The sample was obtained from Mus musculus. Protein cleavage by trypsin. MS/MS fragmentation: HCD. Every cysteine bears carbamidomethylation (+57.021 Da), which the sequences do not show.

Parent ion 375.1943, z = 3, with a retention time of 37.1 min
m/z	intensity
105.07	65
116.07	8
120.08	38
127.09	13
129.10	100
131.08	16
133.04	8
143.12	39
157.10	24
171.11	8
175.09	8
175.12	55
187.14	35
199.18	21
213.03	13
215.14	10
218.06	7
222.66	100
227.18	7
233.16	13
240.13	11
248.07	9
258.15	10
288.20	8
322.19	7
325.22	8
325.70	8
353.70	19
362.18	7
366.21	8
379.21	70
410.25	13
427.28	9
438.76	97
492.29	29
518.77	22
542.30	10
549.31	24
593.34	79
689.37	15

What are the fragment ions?
y1 175.12
y3++ 222.66
y5++ 353.70
y6++ 410.25
y7++ 438.76
y8++ 518.77
b2 248.07
y3-NH3 427.28
y4-NH3 542.30
y5-NH3 689.37
imm(F) 120.08
imm(C(cam)) 133.04

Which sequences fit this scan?
SCGLFDLRR
Match confidence: 99%